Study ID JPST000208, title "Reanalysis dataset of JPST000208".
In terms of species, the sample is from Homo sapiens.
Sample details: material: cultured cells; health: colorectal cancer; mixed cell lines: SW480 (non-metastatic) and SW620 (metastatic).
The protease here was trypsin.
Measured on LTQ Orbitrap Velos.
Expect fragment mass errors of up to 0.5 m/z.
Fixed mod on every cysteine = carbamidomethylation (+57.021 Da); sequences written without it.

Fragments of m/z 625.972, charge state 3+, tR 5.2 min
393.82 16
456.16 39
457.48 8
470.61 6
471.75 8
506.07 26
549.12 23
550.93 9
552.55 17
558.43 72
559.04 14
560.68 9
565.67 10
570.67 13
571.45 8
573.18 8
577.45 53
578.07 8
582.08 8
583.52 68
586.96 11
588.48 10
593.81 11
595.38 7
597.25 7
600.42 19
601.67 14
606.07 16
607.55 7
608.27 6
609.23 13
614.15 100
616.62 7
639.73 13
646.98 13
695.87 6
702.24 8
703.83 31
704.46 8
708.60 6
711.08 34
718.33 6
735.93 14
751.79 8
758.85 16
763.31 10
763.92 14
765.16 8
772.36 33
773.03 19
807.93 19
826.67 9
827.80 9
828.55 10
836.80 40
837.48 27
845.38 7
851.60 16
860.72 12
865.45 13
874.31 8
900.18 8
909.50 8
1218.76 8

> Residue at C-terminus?
K = lysine.

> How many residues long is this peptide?
16 residues.

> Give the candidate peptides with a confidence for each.
RPSDSSRPKEHEHEGK (prob. 0.99)

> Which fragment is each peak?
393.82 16 b_7^2
456.16 39 b_4
457.48 8 ?
470.61 6 ?
471.75 8 ?
506.07 26 ?
549.12 23 ?
550.93 9 ?
552.55 17 ?
558.43 72 b_14^3
559.04 14 ?
560.68 9 ?
565.67 10 ?
570.67 13 b_10^2
571.45 8 ?
573.18 8 ?
577.45 53 b_15^3
578.07 8 ?
582.08 8 ?
583.52 68 ?
586.96 11 ?
588.48 10 ?
593.81 11 ?
595.38 7 ?
597.25 7 ?
600.42 19 ?
601.67 14 ?
606.07 16 ?
607.55 7 ?
608.27 6 ?
609.23 13 ?
614.15 100 ?
616.62 7 ?
639.73 13 b_11^2
646.98 13 ?
695.87 6 ?
702.24 8 ?
703.83 31 b_12^2
704.46 8 ?
708.60 6 ?
711.08 34 y_12^2
718.33 6 y_6-18
735.93 14 ?
751.79 8 ?
758.85 16 ?
763.31 10 ?
763.92 14 ?
765.16 8 ?
772.36 33 b_13^2
773.03 19 ?
807.93 19 ?
826.67 9 ?
827.80 9 ?
828.55 10 ?
836.80 40 b_14^2
837.48 27 ?
845.38 7 ?
851.60 16 ?
860.72 12 y_15^2
865.45 13 y_7 or b_15^2
874.31 8 ?
900.18 8 ?
909.50 8 ?
1218.76 8 ?

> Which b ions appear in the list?
b4, b7, b10, b11, b12, b13, b14 and b15.

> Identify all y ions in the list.
y12 and y15.